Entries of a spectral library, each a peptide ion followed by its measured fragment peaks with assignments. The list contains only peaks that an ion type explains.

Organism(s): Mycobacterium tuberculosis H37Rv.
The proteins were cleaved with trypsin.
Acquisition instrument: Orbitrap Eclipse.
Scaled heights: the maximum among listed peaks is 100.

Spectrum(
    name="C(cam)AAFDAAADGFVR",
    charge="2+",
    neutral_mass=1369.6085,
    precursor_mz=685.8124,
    mz_values=np.array([303.112, 1068.511, 921.442, 1139.547, 806.417, 204.080, 478.278, 232.075, 735.378, 664.340, 175.119, 120.081, 565.212, 133.043]),
    intensity_values=np.array([100, 80, 78, 66, 61, 56, 54, 54, 40, 31, 14, 12, 9, 9]),
    ion=["b(3)+", "y(10)+", "y(9)+", "y(11)+", "y(8)+", "a(2)+", "y(4)+", "b(2)+", "y(7)+", "y(6)+", "y(1)+", "imm. F", "b(5)+", "a(1)+"]
)
Match confidence: confident

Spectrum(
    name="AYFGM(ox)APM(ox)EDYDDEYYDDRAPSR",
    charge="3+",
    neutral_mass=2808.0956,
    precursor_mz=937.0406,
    mz_values=np.array([1044.925, 832.848, 207.113, 136.076, 636.288, 693.803, 1080.446, 586.344, 120.081, 954.882, 1076.928, 351.188, 701.372, 352.133, 430.241, 890.360, 235.108, 359.205, 276.102, 439.200, 205.064, 175.119, 945.876, 293.675, 489.167, 205.098, 569.315, 751.315, 962.427, 571.763, 1112.445, 593.269, 683.355, 423.168, 684.349, 368.163, 799.368, 245.097]),
    intensity_values=np.array([100, 64, 61, 55, 48, 43, 36, 34, 32, 28, 27, 25, 25, 22, 21, 20, 17, 16, 15, 14, 13, 13, 13, 13, 11, 10, 9, 8, 8, 8, 8, 8, 8, 8, 7, 7, 7, 7]),
    ion=["y(17)-CH4SO++", "y(13)++", "a(2)+", "imm. Y", "y(10)++", "y(11)++", "y(18)-CH4SO++", "y(5)+", "imm. F", "y(15)++", "y(17)++", "y(6)++", "y(6)+", "internal FGM(ox)", "y(4)+", "y(14)++", "b(2)+", "y(3)+", "internal GM(ox)A", "b(4)+", "internal GM(ox)", "y(1)+", "y(15)-H2O++", "y(5)++", "internal PM(ox)ED", "internal FG", "y(5)-NH3+", "y(12)++", "y(8)-NH3+", "y(9)++", "y(18)++", "b(6)-CH4SO+", "y(6)-H2O+", "internal FGM(ox)A", "y(6)-NH3+", "internal YFG", "y(7)-NH3+", "internal PM(ox)"]
)
Match confidence: confident

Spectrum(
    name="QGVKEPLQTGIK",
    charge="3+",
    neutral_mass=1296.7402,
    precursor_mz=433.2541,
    mz_values=np.array([129.102, 147.113, 525.270, 529.301, 418.267, 622.323, 130.086, 201.123, 756.463, 546.330, 260.197, 317.219, 528.315, 355.199, 168.077, 735.402, 262.645, 659.412, 311.172, 396.225, 267.146, 400.222, 158.093, 339.204, 395.245]),
    intensity_values=np.array([100, 69, 62, 55, 47, 43, 41, 40, 36, 33, 31, 22, 22, 19, 19, 18, 16, 15, 14, 13, 13, 12, 11, 11, 10]),
    ion=["y(1)-H2O+", "y(1)+", "b(5)-NH3+", "y(5)-NH3+", "y(4)+", "b(6)-NH3+", "y(1)-NH3+", "y(4)-NH3++", "y(7)+", "y(5)+", "y(2)+", "y(3)+", "y(5)-H2O+", "internal KEP", "b(2)-H2O+", "b(7)-NH3+", "b(5)-H2O++", "y(6)+", "b(6)-H2O++", "b(4)-NH3+", "b(3)-H2O+", "internal LQTG", "a(2)+", "internal PLQ", "b(4)-H2O+"]
)
Match confidence: confident

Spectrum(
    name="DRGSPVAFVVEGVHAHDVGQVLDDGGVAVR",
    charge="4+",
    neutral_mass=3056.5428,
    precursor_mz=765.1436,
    mz_values=np.array([788.392, 901.475, 830.420, 686.678, 683.349, 558.338, 673.365, 1029.517, 677.682, 1000.541, 929.488, 465.247, 965.485, 887.440, 677.349, 120.081, 644.327, 1314.681, 1065.044, 720.037, 415.713, 1015.514, 1079.549, 936.969, 950.985, 175.119, 1313.673, 591.961, 1185.626, 719.702, 643.992, 612.311, 345.226, 1028.547, 1079.041, 1006.997, 624.991, 725.876, 829.923, 802.428, 1056.526, 795.741, 229.120, 342.178, 872.947, 501.316, 770.383, 110.071, 186.087, 423.198]),
    intensity_values=np.array([100, 99, 61, 56, 46, 43, 43, 36, 33, 32, 28, 26, 26, 26, 23, 22, 21, 20, 20, 20, 18, 17, 17, 16, 16, 16, 15, 14, 13, 12, 11, 11, 11, 10, 9, 9, 8, 8, 7, 7, 7, 7, 6, 6, 6, 6, 6, 5, 5, 5]),
    ion=["y(8)+", "y(9)+", "b(8)+", "b(20)+++", "b(7)+", "y(6)+", "y(7)+", "b(20)++", "y(20)+++ iso1", "y(10)+", "b(9)+", "b(9)++", "b(19)++", "b(17)++", "y(20)+++", "imm. F", "b(19)+++ iso1", "b(13)+ iso1", "y(21)++", "b(21)+++ iso1", "b(8)++", "y(20)++", "b(21)++ iso1", "b(18)++", "y(19)++", "y(1)+", "b(13)+", "b(17)+++", "y(12)+", "b(21)+++", "b(19)+++", "b(6)+", "y(3)+", "b(10)+", "b(21)++", "y(20)-NH3++", "b(18)+++", "b(14)++", "b(16)++", "a(8)+", "y(21)-NH3++", "b(23)+++", "internal VE", "b(7)++", "y(17)++", "y(5)+", "y(8)-H2O+", "imm. H", "internal GQ", "internal EGVH"]
)
Match confidence: confident